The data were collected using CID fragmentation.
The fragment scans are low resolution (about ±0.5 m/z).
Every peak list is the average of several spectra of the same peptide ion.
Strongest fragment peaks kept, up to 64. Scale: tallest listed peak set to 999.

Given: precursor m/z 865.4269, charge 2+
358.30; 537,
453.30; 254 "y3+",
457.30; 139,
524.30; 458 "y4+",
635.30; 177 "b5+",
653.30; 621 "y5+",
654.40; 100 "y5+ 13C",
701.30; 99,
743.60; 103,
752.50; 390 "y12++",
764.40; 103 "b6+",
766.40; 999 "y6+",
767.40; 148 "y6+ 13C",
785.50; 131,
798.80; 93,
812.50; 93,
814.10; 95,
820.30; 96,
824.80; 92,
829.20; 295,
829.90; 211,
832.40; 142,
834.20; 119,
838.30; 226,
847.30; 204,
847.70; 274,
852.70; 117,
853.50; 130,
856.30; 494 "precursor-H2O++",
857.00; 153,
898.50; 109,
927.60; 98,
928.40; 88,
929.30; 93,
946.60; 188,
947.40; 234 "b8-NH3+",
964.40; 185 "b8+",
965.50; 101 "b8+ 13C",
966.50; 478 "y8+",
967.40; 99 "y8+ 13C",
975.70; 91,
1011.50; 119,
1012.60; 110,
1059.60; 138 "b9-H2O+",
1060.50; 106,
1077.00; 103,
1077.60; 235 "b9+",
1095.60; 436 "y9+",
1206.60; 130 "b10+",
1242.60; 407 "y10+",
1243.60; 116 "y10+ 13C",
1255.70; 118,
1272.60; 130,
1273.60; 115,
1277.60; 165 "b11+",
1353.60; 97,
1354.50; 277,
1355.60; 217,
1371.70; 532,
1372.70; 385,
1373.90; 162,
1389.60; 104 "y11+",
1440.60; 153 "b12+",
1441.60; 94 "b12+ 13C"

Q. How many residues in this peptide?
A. 14 residues long.

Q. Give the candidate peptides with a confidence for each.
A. LLNM[Oxidation]FETVIEAYDR
Posterior probability: 99%